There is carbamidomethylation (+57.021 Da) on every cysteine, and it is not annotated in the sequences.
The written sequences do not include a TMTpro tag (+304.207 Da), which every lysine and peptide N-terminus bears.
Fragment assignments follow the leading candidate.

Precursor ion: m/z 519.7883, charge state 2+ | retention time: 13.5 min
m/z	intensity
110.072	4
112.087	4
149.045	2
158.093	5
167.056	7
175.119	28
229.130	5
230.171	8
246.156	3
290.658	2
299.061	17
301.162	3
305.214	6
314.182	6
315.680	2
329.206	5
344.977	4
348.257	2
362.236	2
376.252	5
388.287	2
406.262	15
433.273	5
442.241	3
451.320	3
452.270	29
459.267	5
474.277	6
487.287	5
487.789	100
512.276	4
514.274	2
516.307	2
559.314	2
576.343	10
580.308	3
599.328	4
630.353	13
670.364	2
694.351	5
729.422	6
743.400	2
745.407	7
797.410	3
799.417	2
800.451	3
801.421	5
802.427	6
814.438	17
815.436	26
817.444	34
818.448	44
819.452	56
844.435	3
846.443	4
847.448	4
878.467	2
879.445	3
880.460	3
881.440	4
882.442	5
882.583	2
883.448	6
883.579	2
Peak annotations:
175.12 → y1
246.16 → y2
459.27 → y4
376.25 → b1
433.27 → b2
580.31 → b3
694.35 → b4
158.09 → y1-NH3
229.13 → y2-NH3
442.24 → y4-NH3
599.33 → y6-CH4SO
516.31 → b3-CH4SO
630.35 → b4-CH4SO
729.42 → b5-CH4SO
846.44 → b6-H2O
348.26 → a1
487.79 → prec-CH4SO++
112.09 → imm R-NH3
305.21 → intact tag
847.45 → b6-H2O iso1
Plausible peptides:
* AGM[Oxidation]NVAR (90%)
Precursor error: +0.8 ppm; Explained intensity: 36%; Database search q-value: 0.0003

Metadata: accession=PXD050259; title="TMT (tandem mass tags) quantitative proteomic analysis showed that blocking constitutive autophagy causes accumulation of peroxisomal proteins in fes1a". organism=Arabidopsis thaliana. Sample details: material: seedlings; medium: MS solid medium. The protease used was trypsin. Recorded with HCD fragmentation (instrument: Q Exactive HF).